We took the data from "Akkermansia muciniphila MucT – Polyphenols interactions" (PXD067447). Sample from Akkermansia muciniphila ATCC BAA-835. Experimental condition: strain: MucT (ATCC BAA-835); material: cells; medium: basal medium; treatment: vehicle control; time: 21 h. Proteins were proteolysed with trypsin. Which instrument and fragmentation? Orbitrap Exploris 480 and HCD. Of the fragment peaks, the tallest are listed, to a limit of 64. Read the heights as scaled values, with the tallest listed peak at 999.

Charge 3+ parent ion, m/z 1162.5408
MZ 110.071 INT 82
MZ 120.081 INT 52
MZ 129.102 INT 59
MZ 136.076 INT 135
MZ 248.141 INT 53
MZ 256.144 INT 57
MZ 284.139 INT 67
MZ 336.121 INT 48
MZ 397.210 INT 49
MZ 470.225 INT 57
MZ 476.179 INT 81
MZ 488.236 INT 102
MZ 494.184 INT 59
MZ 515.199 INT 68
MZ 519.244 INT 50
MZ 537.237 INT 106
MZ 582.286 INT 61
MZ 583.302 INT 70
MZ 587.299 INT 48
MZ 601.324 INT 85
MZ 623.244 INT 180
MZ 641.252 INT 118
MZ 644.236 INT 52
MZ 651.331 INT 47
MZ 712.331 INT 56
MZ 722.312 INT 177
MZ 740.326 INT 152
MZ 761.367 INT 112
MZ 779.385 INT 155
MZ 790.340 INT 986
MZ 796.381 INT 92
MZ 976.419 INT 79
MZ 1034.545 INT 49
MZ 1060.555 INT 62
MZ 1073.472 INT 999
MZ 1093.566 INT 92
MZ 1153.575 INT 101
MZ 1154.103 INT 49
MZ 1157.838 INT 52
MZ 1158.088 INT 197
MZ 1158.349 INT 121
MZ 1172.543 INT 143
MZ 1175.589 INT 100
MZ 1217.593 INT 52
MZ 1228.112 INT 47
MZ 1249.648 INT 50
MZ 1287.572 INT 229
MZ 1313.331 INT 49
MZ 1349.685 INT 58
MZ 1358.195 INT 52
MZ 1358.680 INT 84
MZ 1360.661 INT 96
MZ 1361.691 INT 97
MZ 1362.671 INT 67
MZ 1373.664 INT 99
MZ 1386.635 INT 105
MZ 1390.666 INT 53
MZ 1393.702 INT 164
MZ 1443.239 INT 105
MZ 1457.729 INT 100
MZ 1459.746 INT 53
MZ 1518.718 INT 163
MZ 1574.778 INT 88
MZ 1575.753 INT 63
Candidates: {"DGYGTFVPCLHTVGAPLADGQVDVPWPC[+71.0371]NEEK": 0.40}
Measured neutral mass: 3484.601 Da
Matched peaks: imm H (110.071), imm F (120.081), y1-H2O (129.102), imm Y (136.076), PW-CO internal (256.144), PW internal (284.139), b3 (336.121), PLAD internal (397.210), b5-H2O (476.179), b5 (494.184), y4 (519.244), y8(2+) (537.237), PLADGQ internal (582.286), b6-H2O (623.244), b6 (641.252), PC[+71.0371]NEE internal (644.236), PCLHTV internal (651.331), a7 (712.331), b7-H2O (722.312), b7 (740.326), y6 (790.340), y7 (976.419), y8 (1073.472), y9 (1172.543), y10 (1287.572), y25(2+) (1373.664), y11 (1386.635), b13 (1390.666), b15 (1518.718), y29(2+) (1575.753)